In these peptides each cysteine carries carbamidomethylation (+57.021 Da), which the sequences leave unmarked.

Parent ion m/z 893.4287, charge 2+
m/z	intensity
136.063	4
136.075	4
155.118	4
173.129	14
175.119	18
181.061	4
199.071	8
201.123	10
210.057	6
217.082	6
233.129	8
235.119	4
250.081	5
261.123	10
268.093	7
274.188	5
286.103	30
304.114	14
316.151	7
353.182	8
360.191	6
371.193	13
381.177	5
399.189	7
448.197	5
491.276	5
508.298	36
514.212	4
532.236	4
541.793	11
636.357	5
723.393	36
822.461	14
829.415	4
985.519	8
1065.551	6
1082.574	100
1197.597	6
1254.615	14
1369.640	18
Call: ESSIDGDPYVSQPHVR 99%
PTMs: none
Formula: C76H116N22O28
Calculated mass: 1784.8329 Da
Share of listed intensity explained: 86%
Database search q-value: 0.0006
Precursor neutral mass: 1784.843 Da
Order not fixed by the main ion series: E1-S2, P13-H14
What each peak is: imm. Y 136.075; int. SI-CO 173.129; y1 175.119; b2-H2O 199.071; int. SI 201.123; b2 217.082; int. PY-CO 233.129; int. PH 235.119; int. PY 261.123; y2 274.188; b3-H2O 286.103; b3 304.114; int. SID 316.151; int. PYV 360.191; b4-H2O 399.189; y4-NH3 491.276; y4 508.298; b5-H2O 514.212; y9++ 541.793; y5 636.357; y6 723.393; y7 822.461; y8 985.519; y9-NH3 1065.551; y9 1082.574; y10 1197.597; y11 1254.615; y12 1369.640

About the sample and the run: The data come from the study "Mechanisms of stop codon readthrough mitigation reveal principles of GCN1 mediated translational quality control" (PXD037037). Species listed for the study: Caenorhabditis elegans and Homo sapiens. Protease for the digest: trypsin. How were the spectra acquired? On Q Exactive HF, using HCD.